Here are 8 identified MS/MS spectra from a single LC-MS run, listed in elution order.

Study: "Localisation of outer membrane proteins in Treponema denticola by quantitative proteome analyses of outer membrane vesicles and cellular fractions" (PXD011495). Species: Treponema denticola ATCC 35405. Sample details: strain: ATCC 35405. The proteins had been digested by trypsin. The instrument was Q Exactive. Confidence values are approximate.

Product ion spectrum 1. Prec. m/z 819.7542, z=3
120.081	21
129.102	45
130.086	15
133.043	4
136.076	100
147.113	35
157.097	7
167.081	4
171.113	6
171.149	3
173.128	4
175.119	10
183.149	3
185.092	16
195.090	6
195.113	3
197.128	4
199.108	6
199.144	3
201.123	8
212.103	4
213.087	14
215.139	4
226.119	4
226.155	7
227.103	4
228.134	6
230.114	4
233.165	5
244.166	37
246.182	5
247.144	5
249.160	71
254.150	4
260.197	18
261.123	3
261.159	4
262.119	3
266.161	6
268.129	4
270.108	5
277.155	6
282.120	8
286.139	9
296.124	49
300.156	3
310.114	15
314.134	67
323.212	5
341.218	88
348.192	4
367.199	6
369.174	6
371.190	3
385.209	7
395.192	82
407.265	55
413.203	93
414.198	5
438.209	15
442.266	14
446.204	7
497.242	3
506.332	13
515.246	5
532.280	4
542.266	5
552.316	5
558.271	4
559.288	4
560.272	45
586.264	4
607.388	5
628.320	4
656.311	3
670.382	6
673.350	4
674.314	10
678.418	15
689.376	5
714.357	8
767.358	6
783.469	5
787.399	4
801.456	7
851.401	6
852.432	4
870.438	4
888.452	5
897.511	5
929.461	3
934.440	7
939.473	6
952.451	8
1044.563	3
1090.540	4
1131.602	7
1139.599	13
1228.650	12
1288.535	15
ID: YIN(deam)GHKPSTQTPSFNLDITPPK isolated at M+1 (confidence 90%)
Identified fragments: 136.076 immonium Y | 341.218 y3 | 249.160 a2 | 129.102 y1-H2O | 244.166 y2 | 147.113 y1 | 120.081 immonium F | 310.114 N(deam)GH internal | 130.086 y1-NH3 | 438.209 N(deam)GHK internal | 442.266 y4 | 1228.650 y11 | 674.314 PSFNLD internal | 286.139 IN(deam)G internal | 714.357 b6 | 226.155 y2-H2O | 446.204 PSFN internal | 1131.602 y10 | 171.113 y3^2 | 277.155 b2 | 670.382 y6 | 515.246 PSTQT internal | 414.198 PSTQ internal | 783.469 y7 | 897.511 y8 | 559.288 PSFNL internal | 558.271 a5 | 586.264 b5 | 1090.540 y20^2 | 1044.563 y9

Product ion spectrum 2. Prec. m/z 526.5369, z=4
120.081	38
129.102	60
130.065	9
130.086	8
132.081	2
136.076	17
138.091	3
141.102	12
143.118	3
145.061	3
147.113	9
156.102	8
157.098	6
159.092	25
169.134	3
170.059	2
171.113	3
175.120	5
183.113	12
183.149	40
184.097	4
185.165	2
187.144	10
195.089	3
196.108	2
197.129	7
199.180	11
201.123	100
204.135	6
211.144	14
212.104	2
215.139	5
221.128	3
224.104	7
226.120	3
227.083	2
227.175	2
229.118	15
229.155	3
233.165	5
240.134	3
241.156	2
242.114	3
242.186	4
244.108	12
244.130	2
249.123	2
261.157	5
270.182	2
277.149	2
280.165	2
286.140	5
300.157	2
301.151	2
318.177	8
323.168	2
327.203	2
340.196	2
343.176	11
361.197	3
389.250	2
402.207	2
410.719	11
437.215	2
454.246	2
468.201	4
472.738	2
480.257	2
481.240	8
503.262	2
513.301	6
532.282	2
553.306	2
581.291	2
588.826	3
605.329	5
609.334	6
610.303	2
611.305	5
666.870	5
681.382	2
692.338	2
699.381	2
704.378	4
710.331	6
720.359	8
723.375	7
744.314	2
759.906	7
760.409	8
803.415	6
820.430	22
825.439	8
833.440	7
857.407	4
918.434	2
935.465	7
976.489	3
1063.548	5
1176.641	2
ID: DLGSPIWGVLKDPNKYNGK isolated at M+2 (confidence 90%)
Identified fragments: 201.123 a2 | 129.102 y1-H2O | 159.092 immonium W | 820.430 y7 | 136.076 immonium Y | 229.118 b2 | 410.719 y7^2 | 343.176 WGV internal | 147.113 y1 | 318.177 y3 | 760.409 y13^2 13C | 130.086 y1-NH3 | 481.240 y4 | 759.906 y13^2 | 723.375 y6 | 935.465 y8 | 224.104 GSP-H2O internal | 609.334 y5 | 803.415 y7-NH3 | 204.135 y2 | 666.870 y12^2 | 1063.548 y9 | 286.140 b3 | 588.826 y10^2 | 242.114 GSP internal | 454.246 PIWG internal | 270.182 GVL internal | 918.434 y8-NH3 | 340.196 PNK internal | 1176.641 y10 | 402.207 y7-NH3^2 | 503.262 PNKY internal | 532.282 y9^2 | 301.151 y3-NH3

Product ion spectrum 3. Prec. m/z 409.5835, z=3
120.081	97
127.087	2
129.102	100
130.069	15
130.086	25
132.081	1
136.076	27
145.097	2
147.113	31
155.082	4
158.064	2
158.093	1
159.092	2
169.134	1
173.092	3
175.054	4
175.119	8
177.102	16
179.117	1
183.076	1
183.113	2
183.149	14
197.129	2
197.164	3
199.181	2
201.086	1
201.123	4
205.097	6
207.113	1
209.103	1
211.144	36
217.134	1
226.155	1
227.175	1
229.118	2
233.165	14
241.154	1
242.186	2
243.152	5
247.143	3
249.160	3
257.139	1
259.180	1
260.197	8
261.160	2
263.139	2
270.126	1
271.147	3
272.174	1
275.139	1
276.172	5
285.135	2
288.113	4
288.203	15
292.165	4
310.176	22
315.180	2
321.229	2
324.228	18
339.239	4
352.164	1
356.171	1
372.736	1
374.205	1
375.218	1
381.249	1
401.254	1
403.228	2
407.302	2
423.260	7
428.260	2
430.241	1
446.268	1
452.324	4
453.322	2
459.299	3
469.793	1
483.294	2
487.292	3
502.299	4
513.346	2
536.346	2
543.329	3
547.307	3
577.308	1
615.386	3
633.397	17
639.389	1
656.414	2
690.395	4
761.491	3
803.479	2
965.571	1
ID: IFGFKPLIYK isolated at M+1 (confidence 99%)
Identified fragments: 129.102 y1-H2O | 120.081 immonium F | 211.144 PL internal | 147.113 y1 | 136.076 immonium Y | 130.086 y1-NH3 | 310.176 y2 | 324.228 PLI internal | 633.397 y5 | 177.102 FG-CO internal | 233.165 a2 | 183.149 PL-CO internal | 423.260 y3 | 205.097 FG internal | 276.172 FK internal | 243.152 b2-H2O | 452.324 KPLI internal | 292.165 y2-H2O | 339.239 KPL internal | 690.395 b6 | 761.491 y6 | 487.292 PLIY internal | 803.479 b7 | 536.346 y4 | 261.160 b2 | 199.181 LI-CO internal | 483.294 y8^2 | 226.155 KP internal | 446.268 y7-NH3^2 | 381.249 y6^2 | 352.164 FGF internal | 227.175 LI internal | 372.736 y6-NH3^2

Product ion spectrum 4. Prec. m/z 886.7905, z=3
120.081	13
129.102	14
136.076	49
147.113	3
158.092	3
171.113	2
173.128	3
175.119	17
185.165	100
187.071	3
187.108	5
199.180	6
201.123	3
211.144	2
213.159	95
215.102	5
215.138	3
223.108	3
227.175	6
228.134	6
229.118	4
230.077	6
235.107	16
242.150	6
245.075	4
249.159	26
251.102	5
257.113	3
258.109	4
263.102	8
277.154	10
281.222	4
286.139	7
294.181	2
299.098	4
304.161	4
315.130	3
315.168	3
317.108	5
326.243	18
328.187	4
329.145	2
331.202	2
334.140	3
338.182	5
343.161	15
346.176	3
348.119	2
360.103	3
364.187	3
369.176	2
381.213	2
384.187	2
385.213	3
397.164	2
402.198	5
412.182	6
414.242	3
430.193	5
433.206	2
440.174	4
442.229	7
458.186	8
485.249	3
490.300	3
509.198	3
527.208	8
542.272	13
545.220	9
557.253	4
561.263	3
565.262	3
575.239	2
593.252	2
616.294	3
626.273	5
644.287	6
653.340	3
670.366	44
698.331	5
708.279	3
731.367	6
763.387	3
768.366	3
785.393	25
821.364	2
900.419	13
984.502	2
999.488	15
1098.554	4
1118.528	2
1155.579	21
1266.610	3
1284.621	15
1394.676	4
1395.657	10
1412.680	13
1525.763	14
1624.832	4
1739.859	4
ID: VILYSDGGLDVIQEGVVDDKGFYR isolated at M+1 (confidence 99%)
Identified fragments: 185.165 a2 | 213.159 b2 | 136.076 immonium Y | 670.366 y5 | 249.159 LY-CO internal | 785.393 y6 | 1155.579 y10 | 326.243 b3 | 175.119 y1 | 343.161 DGGL internal | 999.488 y8 | 1284.621 y11 | 1525.763 y13 | 120.081 immonium F | 542.272 y4 | 900.419 y7 | 1412.680 y12 | 1395.657 y12-NH3 | 277.154 LY internal | 286.139 GLD internal | 230.077 DGG internal | 242.150 IQ internal | 199.180 IL-CO internal | 228.134 GGL internal | 227.175 IL internal | 317.108 SDGG internal | 338.182 y2 | 187.108 DV-CO internal | 215.102 DV internal | 698.331 y12-NH3^2 | 251.102 YS internal | 229.118 LD internal | 328.187 LDV internal | 258.109 QE internal | 1739.859 y15 | 1624.832 y14 | 1098.554 y9 | 1394.676 y12-H2O | 485.249 y3 | 187.071 EG internal | 1266.610 y11-H2O | 223.108 YS-CO internal | 763.387 y13^2 | 201.123 LD-CO internal | 364.187 LYS internal | 768.366 y6-NH3 | 346.176 LYS-H2O internal | 653.340 y5-NH3 | 315.130 QEG internal | 158.092 y1-NH3 | 171.113 GL internal

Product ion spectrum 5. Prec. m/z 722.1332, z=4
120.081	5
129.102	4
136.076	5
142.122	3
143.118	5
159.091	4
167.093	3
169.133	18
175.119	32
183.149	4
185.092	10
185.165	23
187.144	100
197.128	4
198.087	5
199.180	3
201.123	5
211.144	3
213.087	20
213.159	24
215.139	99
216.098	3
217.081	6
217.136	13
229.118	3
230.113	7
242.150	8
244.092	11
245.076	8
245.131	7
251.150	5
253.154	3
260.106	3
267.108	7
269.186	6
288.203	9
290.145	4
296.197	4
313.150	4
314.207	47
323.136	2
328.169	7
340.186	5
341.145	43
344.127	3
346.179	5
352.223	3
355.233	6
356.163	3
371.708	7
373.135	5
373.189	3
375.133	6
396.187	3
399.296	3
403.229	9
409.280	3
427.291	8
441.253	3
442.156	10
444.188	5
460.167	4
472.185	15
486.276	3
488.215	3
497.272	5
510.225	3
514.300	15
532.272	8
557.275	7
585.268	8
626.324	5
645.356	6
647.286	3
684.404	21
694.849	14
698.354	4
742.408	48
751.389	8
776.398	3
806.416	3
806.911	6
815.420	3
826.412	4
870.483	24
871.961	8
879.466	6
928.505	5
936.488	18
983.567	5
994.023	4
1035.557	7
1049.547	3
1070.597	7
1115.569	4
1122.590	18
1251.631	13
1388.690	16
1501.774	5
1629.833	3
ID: TLVLMPDQMLLQIHESVGHPLEIDR isolated at M+1 (confidence 99%)
Identified fragments: 187.144 a2 | 215.139 b2 | 742.408 y6 | 314.207 b3 | 341.145 PDQ internal | 175.119 y1 | 213.159 LV internal | 185.165 LV-CO internal | 213.087 PD internal | 936.488 y8 | 1122.590 y10 | 1388.690 y12 | 472.185 MPDQ internal | 694.849 y12^2 | 1251.631 y11 | 217.136 LM-CO internal | 244.092 DQ internal | 185.092 PD-CO internal | 403.229 y3 | 427.291 b4 | 532.272 y4 | 585.268 PDQML internal | 871.961 y15^2 | 242.150 LQ internal | 751.389 y13^2 | 245.131 LM internal | 267.108 HE internal | 1035.557 y9 | 371.708 y6^2 | 806.911 y14-NH3^2 | 375.133 DQM internal | 355.233 LLQ internal | 879.466 y7 | 217.081 ES internal | 645.356 y5 | 928.505 y16^2 | 201.123 ID-CO internal | 1501.774 y13 | 340.186 PLE internal | 626.324 y11^2 | 251.150 IH internal | 698.354 PDQMLL internal | 296.197 b3-H2O | 183.149 PL-CO internal | 290.145 y2 | 994.023 y17^2 | 197.128 b2-H2O | 1115.569 y19^2 | 260.106 QM internal | 815.420 y14^2 | 373.189 QML internal | 488.215 DQML internal | 441.253 VLMP internal | 211.144 PL internal | 486.276 QMLL internal | 1049.547 y18-NH3^2 | 229.118 ID internal | 216.098 DQ-CO internal | 1629.833 y14 | 399.296 a4 | 806.416 y14-H2O^2 | 776.398 y20^3 | 409.280 b4-H2O | 344.127 MPD internal

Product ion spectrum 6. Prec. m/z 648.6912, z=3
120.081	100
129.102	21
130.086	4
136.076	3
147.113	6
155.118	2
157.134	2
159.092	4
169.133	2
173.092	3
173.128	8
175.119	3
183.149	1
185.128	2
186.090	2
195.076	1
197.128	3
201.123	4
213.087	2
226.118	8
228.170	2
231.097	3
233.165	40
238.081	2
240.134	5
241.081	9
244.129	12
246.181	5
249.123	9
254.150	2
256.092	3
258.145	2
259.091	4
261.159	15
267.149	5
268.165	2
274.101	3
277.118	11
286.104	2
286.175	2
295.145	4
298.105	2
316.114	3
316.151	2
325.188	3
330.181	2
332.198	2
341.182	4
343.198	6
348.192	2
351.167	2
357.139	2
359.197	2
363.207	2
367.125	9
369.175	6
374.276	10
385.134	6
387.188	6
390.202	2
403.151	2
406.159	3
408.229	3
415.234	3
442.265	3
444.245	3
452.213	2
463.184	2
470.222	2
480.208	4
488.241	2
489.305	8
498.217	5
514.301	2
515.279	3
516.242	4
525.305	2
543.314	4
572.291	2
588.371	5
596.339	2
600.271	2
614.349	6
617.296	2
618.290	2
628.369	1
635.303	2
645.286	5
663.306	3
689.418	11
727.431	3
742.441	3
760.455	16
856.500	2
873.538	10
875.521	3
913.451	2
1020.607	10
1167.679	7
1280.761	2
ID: IFEEGSLFFLATVDKVK isolated at M+1 (confidence 99%)
Identified fragments: 120.081 immonium F | 233.165 a2 | 129.102 y1-H2O | 760.455 y7 | 261.159 b2 | 244.129 DK internal | 277.118 FE internal | 689.418 y6 | 873.538 y8 | 1020.607 y9 | 374.276 y3 | 249.123 FE-CO internal | 241.081 EE-H2O internal | 173.128 SL-CO internal | 489.305 y4 | 1167.679 y10 | 343.198 VDK internal | 147.113 y1 | 387.188 EGSL internal | 240.134 GSL-H2O internal | 246.181 y2 | 645.286 b6-H2O | 267.149 FF-CO internal | 588.371 y5 | 130.086 y1-NH3 | 201.123 SL internal | 295.145 FF internal | 259.091 EE internal | 256.092 EGS-H2O internal | 274.101 EGS internal | 316.114 EEG internal | 408.229 LFF internal | 173.092 AT internal | 231.097 EE-CO internal | 406.159 FEE internal | 442.265 VDKV internal | 742.441 y7-H2O | 444.245 TVDK internal | 286.175 y5-NH3^2 | 258.145 GSL internal | 316.151 TVD internal | 390.202 b3 | 298.105 EEG-H2O internal | 348.192 SLF internal | 185.128 LA internal | 330.181 SLF-H2O internal | 228.170 y2-H2O | 332.198 FLA internal | 1280.761 y11 | 157.134 LA-CO internal | 463.184 FEEG internal

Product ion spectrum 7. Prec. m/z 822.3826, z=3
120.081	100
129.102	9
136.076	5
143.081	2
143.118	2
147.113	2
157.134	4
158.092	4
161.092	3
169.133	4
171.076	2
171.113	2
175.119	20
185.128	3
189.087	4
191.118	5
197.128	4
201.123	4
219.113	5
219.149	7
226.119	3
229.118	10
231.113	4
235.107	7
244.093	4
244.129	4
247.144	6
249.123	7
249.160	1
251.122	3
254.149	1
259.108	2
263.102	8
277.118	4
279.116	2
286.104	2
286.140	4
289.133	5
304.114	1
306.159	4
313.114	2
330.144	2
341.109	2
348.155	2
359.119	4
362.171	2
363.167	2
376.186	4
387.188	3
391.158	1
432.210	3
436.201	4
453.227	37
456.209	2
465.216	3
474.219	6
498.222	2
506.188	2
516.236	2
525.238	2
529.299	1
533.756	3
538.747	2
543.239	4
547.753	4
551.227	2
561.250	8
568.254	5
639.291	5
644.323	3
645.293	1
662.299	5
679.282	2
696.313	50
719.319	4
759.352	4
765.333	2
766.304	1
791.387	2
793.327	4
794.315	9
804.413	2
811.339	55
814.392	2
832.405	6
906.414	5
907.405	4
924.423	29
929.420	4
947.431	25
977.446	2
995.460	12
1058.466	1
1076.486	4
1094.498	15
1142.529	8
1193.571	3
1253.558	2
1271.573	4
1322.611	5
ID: STDKETGLDFVEFALN(deam)GADFMR isolated at M+1 (confidence 90%)
Identified fragments: 120.081 immonium F | 811.339 y7 | 696.313 y6 | 453.227 y3 | 924.423 y8 | 947.431 b9 | 175.119 y1 | 1094.498 b10 | 995.460 y9 | 229.118 LD internal | 794.315 y7-NH3 | 1142.529 y10 | 561.250 b5 | 263.102 DF internal | 235.107 DF-CO internal | 219.149 FV-CO internal | 249.123 EF-CO internal | 474.219 b9^2 | 832.405 b8 | 247.144 FV internal | 289.133 y2-NH3 | 568.254 y4 | 639.291 y5 | 219.113 FA internal | 906.414 y8-H2O | 662.299 b6 | 191.118 FA-CO internal | 1322.611 b12 | 719.319 b7 | 189.087 b2 | 543.239 b5-H2O | 1271.573 y11 | 277.118 EF internal | 306.159 y2 | 793.327 y7-H2O | 359.119 N(deam)GAD internal | 907.405 y8-NH3 | 157.134 AL-CO internal | 929.420 b9-H2O | 436.201 y3-NH3 | 759.352 y13^2 | 201.123 LD-CO internal | 286.140 GLD internal | 244.093 N(deam)GA internal | 376.186 LDF internal | 244.129 DK internal | 547.753 b10^2 | 1076.486 b10-H2O | 158.092 y1-NH3 | 161.092 a2 | 432.210 b4 | 251.122 FM-CO internal | 185.128 AL internal | 1193.571 b11 | 387.188 TGLD internal | 465.216 b9-H2O^2 | 362.171 DFV internal | 348.155 EFA internal | 171.113 GL internal | 143.118 GL-CO internal | 814.392 b8-H2O | 551.227 y4-NH3 | 259.108 EF-H2O internal | 679.282 y6-NH3 | 171.076 b2-H2O | 977.446 y9-H2O | 279.116 FM internal | 1253.558 y11-H2O | 804.413 a8 | 330.144 EFA-H2O internal | 286.104 b3-H2O | 538.747 b10-H2O^2 | 391.158 GADF internal | 304.114 b3

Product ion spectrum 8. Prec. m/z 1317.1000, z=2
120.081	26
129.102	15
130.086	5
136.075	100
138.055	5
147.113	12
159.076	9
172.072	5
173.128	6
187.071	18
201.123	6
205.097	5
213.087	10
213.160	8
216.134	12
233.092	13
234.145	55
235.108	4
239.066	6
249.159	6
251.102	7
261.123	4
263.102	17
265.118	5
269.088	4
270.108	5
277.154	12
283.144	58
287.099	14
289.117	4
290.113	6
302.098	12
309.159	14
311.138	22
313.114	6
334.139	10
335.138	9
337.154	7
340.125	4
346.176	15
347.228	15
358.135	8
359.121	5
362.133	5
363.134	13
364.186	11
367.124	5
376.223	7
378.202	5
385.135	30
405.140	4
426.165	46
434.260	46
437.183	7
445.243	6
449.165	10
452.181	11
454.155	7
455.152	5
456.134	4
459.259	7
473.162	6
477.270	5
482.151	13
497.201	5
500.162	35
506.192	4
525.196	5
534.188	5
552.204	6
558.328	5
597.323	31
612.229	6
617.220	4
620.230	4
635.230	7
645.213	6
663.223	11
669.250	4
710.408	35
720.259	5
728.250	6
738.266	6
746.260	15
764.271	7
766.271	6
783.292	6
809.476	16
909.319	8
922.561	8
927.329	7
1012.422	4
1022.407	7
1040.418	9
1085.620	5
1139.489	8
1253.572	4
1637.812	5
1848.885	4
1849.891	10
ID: YFDADGNPDGDDYTYLVLYSISK isolated at M+2 (confidence 99%)
Identified fragments: 136.075 immonium Y | 283.144 a2 | 234.145 y2 | 434.260 y4 | 426.165 b3 | 710.408 y6 | 500.162 PDGDD internal | 597.323 y5 | 385.135 PDGD internal | 120.081 immonium F | 311.138 b2 | 187.071 DA internal | 263.102 FD internal | 809.476 y7 | 129.102 y1-H2O | 347.228 y3 | 346.176 LYS-H2O internal | 287.099 DGN internal | 233.092 YS-H2O internal | 216.134 y2-H2O | 147.113 y1 | 302.098 DAD internal | 277.154 YL internal | 364.186 LYS internal | 663.223 PDGDDY internal | 213.087 PD internal | 334.139 FDA internal | 449.165 FDAD internal | 1849.891 y16 13C | 159.076 DA-CO internal | 213.160 LV internal | 922.561 y8 | 358.135 ADGN internal | 251.102 YS internal | 376.223 YLV internal | 766.271 b7-NH3 | 249.159 YL-CO internal | 201.123 SI internal | 612.229 b5 | 173.128 SI-CO internal | 783.292 b7 | 130.086 y1-NH3 | 477.270 TYLV internal | 265.118 YT internal | 359.121 DADG internal | 378.202 TYL internal | 1085.620 y9 | 172.072 GN internal | 497.201 b4 | 270.108 PDG internal | 669.250 b6 | 235.108 FD-CO internal | 1848.885 y16